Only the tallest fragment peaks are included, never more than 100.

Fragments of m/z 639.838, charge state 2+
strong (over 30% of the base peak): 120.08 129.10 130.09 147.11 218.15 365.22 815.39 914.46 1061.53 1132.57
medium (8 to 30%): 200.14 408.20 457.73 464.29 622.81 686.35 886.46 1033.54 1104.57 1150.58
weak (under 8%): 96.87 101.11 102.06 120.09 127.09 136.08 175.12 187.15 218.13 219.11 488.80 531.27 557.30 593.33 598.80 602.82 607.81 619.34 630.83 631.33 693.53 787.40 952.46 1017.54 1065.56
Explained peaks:
101.11 → imm(K)
102.06 → imm(E)
120.08 → imm(F)
129.10 → y1-H2O
130.09 → y1-NH3
147.11 → y1
200.14 → y2-H2O
218.15 → y2
219.11 → FA internal
365.22 → y3
408.20 → b6++
457.73 → b7++
464.29 → y4
531.27 → b8++
557.30 → b4
593.33 → y5
630.83 → parent-H2O++
631.33 → parent-NH3++
686.35 → b5
787.40 → a6
815.39 → b6
914.46 → b7
952.46 → y8
1033.54 → a8
1061.53 → b8
1104.57 → a9
1132.57 → b9
Likeliest peptide: (cam)-RLTEEEVFAK
Confidence: low
Other possibilities: RLTE(cam)EEVFAK, very low
Precursor neutral mass: 1277.661 Da

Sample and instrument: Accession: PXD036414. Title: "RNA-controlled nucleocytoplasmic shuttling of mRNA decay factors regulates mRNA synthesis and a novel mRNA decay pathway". Sample origin: Saccharomyces cerevisiae. Sample conditions: treatment: anti-FLAG pull-down (bait Xrn1-FLAG); extract: SDS-PAGE in-gel tryptic digest. Cleaved with trypsin. The mass spectrometer used was Q Exactive, with HCD as the fragmentation method.